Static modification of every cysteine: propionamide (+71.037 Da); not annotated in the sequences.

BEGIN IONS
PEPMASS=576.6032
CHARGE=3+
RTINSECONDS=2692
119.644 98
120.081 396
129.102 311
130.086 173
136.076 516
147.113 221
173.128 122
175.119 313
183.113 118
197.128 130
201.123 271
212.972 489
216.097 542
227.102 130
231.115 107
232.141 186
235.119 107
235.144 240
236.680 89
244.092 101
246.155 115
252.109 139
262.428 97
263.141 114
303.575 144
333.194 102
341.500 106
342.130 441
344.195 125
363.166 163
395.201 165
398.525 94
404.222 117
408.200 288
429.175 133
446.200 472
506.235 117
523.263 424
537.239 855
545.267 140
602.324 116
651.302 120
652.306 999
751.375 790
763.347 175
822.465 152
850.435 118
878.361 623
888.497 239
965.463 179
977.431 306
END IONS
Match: HNGVEPEDVVEQYGR (0.99)
Error: -1.9 ppm; Cleavages seen: 11 of 14; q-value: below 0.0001; Protein match: leucine--tRNA ligase (LARS2, E1B768); Location: 645-659; Order taken from the database: H1-N2, G3-V4, P6-E7
Annotation: 175.119 is y_1 | 232.141 is y_2 | 395.201 is y_3 | 523.263 is y_4 | 652.306 is y_5 | 751.375 is y_6 | 850.435 is y_7 | 965.463 is y_8 | 252.109 is b_2 | 408.200 is b_4 | 537.239 is b_5 | 763.347 is b_7 | 878.361 is b_8 | 977.431 is b_9 | 506.235 is y_4-NH3 | 227.102 is EP internal | 342.130 is PED internal | 136.076 is imm. Y

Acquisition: The specimen is from Bos taurus. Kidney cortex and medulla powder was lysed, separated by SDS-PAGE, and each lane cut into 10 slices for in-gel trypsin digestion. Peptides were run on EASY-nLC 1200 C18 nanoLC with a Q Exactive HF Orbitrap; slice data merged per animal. Sample conditions: strain: German Holstein; material: kidney cortex and medulla; medium: total mixed ration, 15% crude protein. Protein digestion was performed with trypsin. The measurements were made on Q Exactive HF.